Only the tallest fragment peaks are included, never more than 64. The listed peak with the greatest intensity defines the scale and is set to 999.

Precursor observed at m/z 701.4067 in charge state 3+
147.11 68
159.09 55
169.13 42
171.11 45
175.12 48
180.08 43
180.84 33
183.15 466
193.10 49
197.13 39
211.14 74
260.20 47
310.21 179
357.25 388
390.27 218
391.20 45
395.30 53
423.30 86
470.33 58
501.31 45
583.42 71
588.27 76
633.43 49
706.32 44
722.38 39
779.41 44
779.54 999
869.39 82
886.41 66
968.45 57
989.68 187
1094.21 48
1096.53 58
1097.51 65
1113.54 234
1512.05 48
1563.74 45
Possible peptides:
1. GLGYFANYVQPIPVLLPIK (almost certain)
Modifications: none | Share of listed intensity explained: 83% | Cleavages seen: 10 of 18 | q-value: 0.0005 | Species: Synechocystis sp. | Precursor neutral mass: 2101.198 Da | Order taken from the database: G1-L2, G3-Y4, F5-Y8, V9-Q10, P11-I12, P13-V14
Fragment matches:
  779.54 y7
  183.15 internal PI-CO
  357.25 y3
  1113.54 b10
  390.27 y7++
  989.68 y9
  310.21 internal IPV
  423.30 internal IPVL
  869.39 b8-NH3
  211.14 internal PI
  583.42 y5
  147.11 y1
  886.41 b8
  470.33 y4
  968.45 b9-NH3
  633.43 internal PIPVLL
  260.20 y2
  171.11 b2
  391.20 b4
  706.32 b7-NH3
  169.13 internal PV-CO
  197.13 internal PV

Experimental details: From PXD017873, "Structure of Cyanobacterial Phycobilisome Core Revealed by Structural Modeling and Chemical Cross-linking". organism=Synechocystis sp. PCC 6803 substr. GT-S. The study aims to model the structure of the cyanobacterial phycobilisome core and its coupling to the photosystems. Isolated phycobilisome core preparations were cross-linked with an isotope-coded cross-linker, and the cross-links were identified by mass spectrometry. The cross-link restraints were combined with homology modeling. For digestion, trypsin was used. Instrument for these spectra: Q Exactive HF.